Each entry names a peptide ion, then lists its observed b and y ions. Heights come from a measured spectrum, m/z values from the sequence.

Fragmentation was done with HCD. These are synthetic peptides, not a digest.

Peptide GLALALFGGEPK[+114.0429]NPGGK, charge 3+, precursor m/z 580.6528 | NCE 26
171.113|0.44 = b2
204.134|0.02 = y2
242.150|0.51 = b3
261.156|0.03 = y3
355.234|0.09 = b4
358.208|0.23 = y4
406.225|0.36 = y7(2+)
426.271|0.10 = b5
472.251|0.08 = y5
499.257|0.04 = y9(2+)
527.767|0.14 = y10(2+)
539.355|0.04 = b6
601.302|0.52 = y11(2+)
657.844|0.48 = y12(2+)
686.424|0.02 = b7
693.362|1.00 = y13(2+)
714.389|0.03 = y6
749.904|0.60 = y14(2+)
785.423|0.99 = y15(2+)
811.442|0.44 = y7
929.509|0.01 = b10
940.485|0.03 = y8
997.506|0.11 = y9
1054.528|0.34 = y10
1201.596|0.15 = y11
1314.680|0.02 = y12

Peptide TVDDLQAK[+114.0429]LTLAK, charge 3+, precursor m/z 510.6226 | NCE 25
147.113|0.08 = y1
201.123|0.42 = b2
218.150|0.07 = y2
316.150|0.04 = b3
331.234|0.05 = y3
394.255|0.02 = y6(2+)
429.774|0.06 = y7(2+)
431.177|0.02 = b4
432.282|0.09 = y4
493.803|0.06 = y8(2+)
544.261|0.03 = b5
545.366|0.12 = y5
550.345|0.11 = y9(2+)
607.859|0.06 = y10(2+)
656.859|0.09 = b11(2+)
665.372|1.00 = y11(2+)
714.906|0.13 = y12(2+)
743.357|0.01 = b7
787.504|0.10 = y6
858.541|0.21 = y7
986.599|0.07 = y8

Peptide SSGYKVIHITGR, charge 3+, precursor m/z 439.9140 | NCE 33
175.071|0.24 = b2
175.119|0.15 = y1
223.640|0.02 = y4(2+)
232.093|0.04 = b3
232.140|0.10 = y2
292.169|0.52 = y5(2+)
333.188|0.78 = y3
348.711|0.12 = y6(2+)
395.156|0.04 = b4
398.245|0.13 = y7(2+)
436.735|0.07 = b8(2+)
446.272|1.00 = y4
462.293|0.38 = y8(2+)
543.825|0.09 = y9(2+)
572.335|0.22 = y10(2+)
583.331|0.58 = y5
615.851|0.12 = y11(2+)
622.320|0.13 = b6
696.415|0.46 = y6
735.404|0.12 = b7
795.484|0.29 = y7
872.462|0.04 = b8
923.578|0.05 = y8

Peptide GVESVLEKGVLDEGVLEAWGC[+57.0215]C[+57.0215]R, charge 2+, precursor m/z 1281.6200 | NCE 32
157.097|0.13 = b2
175.119|0.17 = y1
286.140|0.13 = b3
373.172|0.22 = b4
472.240|0.26 = b5
495.180|0.09 = y3
552.202|0.43 = y4
585.324|0.09 = b6
714.367|0.17 = b7
738.281|0.39 = y5
809.318|0.70 = y6
842.462|0.09 = b8
899.483|0.35 = b9
924.940|0.26 = y16(2+)
938.361|0.35 = y7
989.461|0.13 = y17(2+)
998.552|0.35 = b10
1046.004|0.13 = y18(2+)
1051.445|0.39 = y8
1095.538|0.09 = y19(2+)
1111.636|0.13 = b11
1207.535|0.48 = y10
1226.663|0.30 = b12
1336.577|0.70 = y11
1355.705|0.09 = b13
1451.604|0.48 = y12
1564.688|0.52 = y13
1663.757|0.13 = y14
1720.778|1.00 = y15
1848.873|0.26 = y16
1977.916|0.09 = y17

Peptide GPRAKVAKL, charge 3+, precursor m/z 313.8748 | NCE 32
132.102|0.25 = y1
155.081|0.13 = b2
156.095|0.09 = b3(2+)
215.655|0.02 = y4(2+)
255.661|0.12 = b5(2+)
260.197|0.54 = y2
305.195|0.22 = b6(2+)
311.183|0.74 = b3
331.234|0.40 = y3
340.714|0.13 = b7(2+)
382.220|0.22 = b4
404.761|0.03 = b8(2+)
430.302|0.14 = y4
510.315|1.00 = b5
609.383|0.22 = b6
680.420|0.24 = b7

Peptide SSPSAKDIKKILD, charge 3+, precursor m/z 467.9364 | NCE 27
134.045|0.03 = y1
175.071|0.22 = b2
247.129|0.03 = y2
365.247|0.42 = y6(2+)
486.808|0.01 = y8(2+)
488.308|0.03 = y4
522.327|0.04 = y9(2+)
565.843|0.14 = y10(2+)
614.369|1.00 = y11(2+)
616.403|0.03 = y5
634.882|0.01 = b12(2+)
657.885|0.02 = y12(2+)
673.315|0.06 = b7
729.487|0.01 = y6
844.514|0.01 = y7

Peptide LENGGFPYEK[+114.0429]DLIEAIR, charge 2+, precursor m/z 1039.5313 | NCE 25
175.119|0.08 = y1
243.134|0.04 = b2
359.240|0.07 = y3
471.220|0.04 = b5
488.283|0.14 = y4
601.367|0.08 = y5
618.288|0.17 = b6
714.451|0.06 = y6
730.891|0.35 = y11(2+)
804.425|0.15 = y12(2+)
829.478|0.07 = y7
861.446|0.18 = y14(2+)
878.404|0.04 = b8
918.468|0.31 = y15(2+)
982.989|0.17 = y16(2+)
1071.616|0.12 = y8
1200.658|0.09 = y9
1249.585|0.06 = b10
1363.722|0.09 = y10
1364.612|0.04 = b11
1460.774|1.00 = y11
1607.843|0.04 = y12

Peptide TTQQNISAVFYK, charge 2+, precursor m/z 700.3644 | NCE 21
147.113|0.10 = y1
203.103|0.17 = b2
310.176|0.19 = y2
331.161|0.07 = b3
457.245|0.43 = y3
459.220|0.13 = b4
535.287|0.02 = y9(2+)
556.313|0.11 = y4
573.263|0.10 = b5
599.317|1.00 = y10(2+)
627.350|0.11 = y5
649.841|0.16 = y11(2+)
686.347|0.19 = b6
714.382|0.65 = y6
773.379|0.03 = b7
827.466|0.17 = y7
844.416|0.03 = b8
941.509|0.30 = y8
943.484|0.12 = b9
1069.568|0.33 = y9
1090.553|0.05 = b10
1197.626|0.14 = y10
1253.616|0.03 = b11

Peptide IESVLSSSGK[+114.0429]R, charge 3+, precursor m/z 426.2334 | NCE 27
175.119|0.15 = y1
209.132|0.02 = y2(2+)
237.643|0.04 = y3(2+)
243.134|0.41 = b2
281.159|0.13 = y4(2+)
324.675|0.08 = y5(2+)
330.166|0.14 = b3
368.191|0.07 = y6(2+)
417.257|0.16 = y2
424.733|0.17 = y7(2+)
429.234|0.27 = b4
474.278|0.71 = y3
517.783|0.09 = y9(2+)
542.318|0.07 = b5
561.310|0.94 = y4
582.304|0.24 = y10(2+)
648.342|0.71 = y5
735.374|1.00 = y6
848.458|0.55 = y7

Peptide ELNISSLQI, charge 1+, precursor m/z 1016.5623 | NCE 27
243.134|0.21 = b2
260.160|0.29 = y2
357.177|1.00 = b3
373.245|0.13 = y3
460.277|0.05 = y4
470.261|0.60 = b4
547.309|0.19 = y5
557.293|0.26 = b5
644.325|0.41 = b6
660.393|0.09 = y6
757.409|0.34 = b7
774.436|0.10 = y7
885.468|0.26 = b8